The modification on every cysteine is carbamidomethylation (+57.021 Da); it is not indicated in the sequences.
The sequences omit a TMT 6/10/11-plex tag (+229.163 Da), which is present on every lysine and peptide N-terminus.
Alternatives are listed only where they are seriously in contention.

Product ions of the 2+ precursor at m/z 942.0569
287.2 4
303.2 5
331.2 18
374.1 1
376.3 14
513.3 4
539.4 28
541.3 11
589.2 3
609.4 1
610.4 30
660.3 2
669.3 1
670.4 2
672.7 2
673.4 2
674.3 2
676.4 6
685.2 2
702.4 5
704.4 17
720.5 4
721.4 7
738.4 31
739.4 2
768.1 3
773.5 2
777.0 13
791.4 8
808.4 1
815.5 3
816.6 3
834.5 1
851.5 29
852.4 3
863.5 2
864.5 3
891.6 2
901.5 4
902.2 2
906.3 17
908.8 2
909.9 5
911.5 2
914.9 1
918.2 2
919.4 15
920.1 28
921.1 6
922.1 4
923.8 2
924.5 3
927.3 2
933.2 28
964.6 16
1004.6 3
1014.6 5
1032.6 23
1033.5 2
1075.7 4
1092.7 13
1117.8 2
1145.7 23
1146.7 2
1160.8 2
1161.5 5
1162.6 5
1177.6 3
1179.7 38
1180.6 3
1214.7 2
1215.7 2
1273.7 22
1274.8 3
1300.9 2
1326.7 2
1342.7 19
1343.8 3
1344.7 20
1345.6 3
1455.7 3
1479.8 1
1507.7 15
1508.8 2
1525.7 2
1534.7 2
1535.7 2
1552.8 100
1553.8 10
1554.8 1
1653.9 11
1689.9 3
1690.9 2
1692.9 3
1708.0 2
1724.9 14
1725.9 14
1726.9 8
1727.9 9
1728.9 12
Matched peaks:
376.3	y1
539.4	y2
610.4	y3
738.4	y4
851.5	y5
964.6	y6
1092.7	y7
1179.7	y8
1342.7	y9
1455.7	y10
1552.8	y11
777.0	y11^2
331.2	b1
541.3	b3
704.4	b4
791.4	b5
919.4	b6
1032.6	b7
1145.7	b8
1273.7	b9
1344.7	b10
1507.7	b11
720.5	y4-H2O
721.4	y4-NH3
1075.7	y7-NH3
773.5	b5-H2O
901.5	b6-H2O
1014.6	b7-H2O
1326.7	b10-H2O
303.2	a1
513.3	a3
676.4	a4
891.6	a6
1004.6	a7
933.2	p-H2O^2
739.4	y4 isotope
852.4	y5 isotope
1033.5	b7 isotope
1146.7	b8 isotope
1180.6	y8 isotope
1274.8	b9 isotope
1343.8	y9 isotope
1345.6	b10 isotope
1508.8	b11 isotope
1553.8	y11 isotope
Interpretation: TPLYSQLLQAYK, confident, 99%
Modified residues: only the fixed ones
Formula: C83[13C]8H145N17[15N]2O23
Precursor mass error: +1.2 ppm
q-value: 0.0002
Protein: Mediator of RNA polymerase II transcription subunit 27 (MED27, Q6P2C8)
Species: Homo sapiens
Measured neutral mass: 1882.099 Da
Order not fixed by the main ion series: none

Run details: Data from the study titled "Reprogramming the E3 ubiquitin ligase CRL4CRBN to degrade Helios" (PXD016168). Organism of origin: Homo sapiens. Recorded for this sample: run type: fraction series; strain: Jurkat; material: cells; health: T-cell acute lymphoblastic leukemia cell line; time: 4 hours; tmt channels: vehicle (DMSO) x3, ALV1 1 µM, ALV2 1 µM; fraction: 4. Digestion enzyme: trypsin. Acquired on Orbitrap Fusion Lumos with CID. The fragment scans are low resolution (about ±0.5 m/z).